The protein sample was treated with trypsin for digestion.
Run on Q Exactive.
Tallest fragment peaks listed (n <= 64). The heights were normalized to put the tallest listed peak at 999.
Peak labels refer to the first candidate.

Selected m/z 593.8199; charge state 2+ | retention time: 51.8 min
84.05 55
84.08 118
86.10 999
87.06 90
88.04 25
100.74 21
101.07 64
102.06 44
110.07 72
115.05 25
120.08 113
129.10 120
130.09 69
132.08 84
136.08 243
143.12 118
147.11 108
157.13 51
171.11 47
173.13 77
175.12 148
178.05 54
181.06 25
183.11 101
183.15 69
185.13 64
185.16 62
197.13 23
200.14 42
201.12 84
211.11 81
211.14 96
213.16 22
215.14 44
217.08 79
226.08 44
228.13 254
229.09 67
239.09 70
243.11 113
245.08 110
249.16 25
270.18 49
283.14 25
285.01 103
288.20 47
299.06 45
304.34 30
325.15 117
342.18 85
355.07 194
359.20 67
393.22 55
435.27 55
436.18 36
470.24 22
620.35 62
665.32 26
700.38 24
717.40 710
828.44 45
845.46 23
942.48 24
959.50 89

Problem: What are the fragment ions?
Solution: 86.10 -> L/I immonium, 717.40 -> y6, 228.13 -> b2, 175.12 -> y1, 325.15 -> b3-NH3, 243.11 -> internal-NQ, 120.08 -> F immonium, 87.06 -> N immonium, 959.50 -> y8, 342.18 -> b3, 211.11 -> b2-NH3, 359.20 -> y6^2+, 229.09 -> internal-NN, 101.07 -> Q immonium, 620.35 -> y5, 84.05 -> Q-NH3 immonium, 435.27 -> y3, 288.20 -> y2, 828.44 -> y7-NH3, 200.14 -> a2, 283.14 -> internal-QPG, 700.38 -> y6-NH3, 942.48 -> y8-NH3, 845.46 -> y7, 470.24 -> b4

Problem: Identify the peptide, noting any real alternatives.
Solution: LNNQPGQFLR
P(correct): 99%
Other contenders: none found

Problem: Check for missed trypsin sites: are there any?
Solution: Zero.

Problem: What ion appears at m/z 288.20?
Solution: mz=288.20; ion=y2; description=the last 2 residues (LR), charge 1+

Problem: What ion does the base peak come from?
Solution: Assignment for m/z 86.10: L/I immonium, i.e. the immonium ion of leucine or isoleucine.

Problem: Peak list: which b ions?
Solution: b2, b3 and b4.